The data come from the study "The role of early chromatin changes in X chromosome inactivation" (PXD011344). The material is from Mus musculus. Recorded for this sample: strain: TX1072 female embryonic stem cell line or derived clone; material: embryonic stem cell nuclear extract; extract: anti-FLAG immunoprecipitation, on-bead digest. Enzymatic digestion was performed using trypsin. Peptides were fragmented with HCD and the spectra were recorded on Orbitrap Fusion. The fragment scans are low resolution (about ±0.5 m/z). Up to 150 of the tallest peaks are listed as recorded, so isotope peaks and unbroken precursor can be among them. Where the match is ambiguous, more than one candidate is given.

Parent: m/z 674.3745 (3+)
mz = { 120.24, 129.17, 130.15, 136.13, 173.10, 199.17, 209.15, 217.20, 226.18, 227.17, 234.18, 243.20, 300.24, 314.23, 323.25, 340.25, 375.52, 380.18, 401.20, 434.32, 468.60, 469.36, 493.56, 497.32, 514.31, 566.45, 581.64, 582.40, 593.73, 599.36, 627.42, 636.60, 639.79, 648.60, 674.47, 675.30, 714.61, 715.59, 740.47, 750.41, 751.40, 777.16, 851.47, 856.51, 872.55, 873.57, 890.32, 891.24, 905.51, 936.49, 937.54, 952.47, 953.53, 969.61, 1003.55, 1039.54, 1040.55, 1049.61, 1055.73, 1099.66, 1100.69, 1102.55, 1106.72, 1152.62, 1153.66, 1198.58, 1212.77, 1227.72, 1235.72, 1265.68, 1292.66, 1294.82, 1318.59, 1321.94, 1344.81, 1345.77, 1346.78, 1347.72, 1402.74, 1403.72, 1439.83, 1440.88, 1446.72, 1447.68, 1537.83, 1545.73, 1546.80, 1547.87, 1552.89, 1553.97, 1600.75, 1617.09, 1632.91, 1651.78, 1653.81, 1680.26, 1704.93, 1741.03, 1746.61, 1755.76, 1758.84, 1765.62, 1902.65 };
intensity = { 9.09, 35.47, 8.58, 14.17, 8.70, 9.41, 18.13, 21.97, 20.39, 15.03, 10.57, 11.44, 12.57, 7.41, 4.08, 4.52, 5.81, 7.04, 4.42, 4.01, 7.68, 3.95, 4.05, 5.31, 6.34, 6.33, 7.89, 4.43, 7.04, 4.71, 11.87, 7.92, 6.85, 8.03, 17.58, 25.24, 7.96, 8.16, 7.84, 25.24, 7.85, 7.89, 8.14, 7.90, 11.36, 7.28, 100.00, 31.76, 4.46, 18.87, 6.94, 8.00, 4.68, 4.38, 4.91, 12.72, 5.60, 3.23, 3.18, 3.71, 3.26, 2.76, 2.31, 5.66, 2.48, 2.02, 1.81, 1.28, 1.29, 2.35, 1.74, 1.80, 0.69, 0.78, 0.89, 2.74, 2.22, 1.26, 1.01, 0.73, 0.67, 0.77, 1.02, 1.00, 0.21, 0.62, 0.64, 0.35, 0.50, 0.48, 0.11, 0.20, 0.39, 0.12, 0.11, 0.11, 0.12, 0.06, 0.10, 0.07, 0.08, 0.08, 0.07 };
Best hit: NKPEIFEVIRDVFTVSK (99%)
Modified residues: none
Bond coverage: 8 of 16
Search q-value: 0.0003
From protein: Protein unc-13 homolog B (Unc13b, Q9Z1N9)
Position in protein: 573-589
Taxon: Mus musculus
Measured neutral mass: 2020.102 Da
What each peak is: 234.18 (y_2 +SK); 434.32 (y_4 +TV); 1439.83 (y_12); 1552.89 (y_13 +I); 777.16 (y_13 2+); 890.32 (y_15 2+ +PE); 593.73 (y_15 3+); 636.60 (y_16 3+ +K); 243.20 (b_2 +NK); 340.25 (b_3 +P); 1440.88 (b_12); 129.17 (y_1-H2O); 217.20 (y_2-NH3); 323.25 (b_3-NH3); 226.18 (b_2-NH3 or b_4-H2O 2+); 120.24 (F immonium); 1553.97 (y_13 isotope)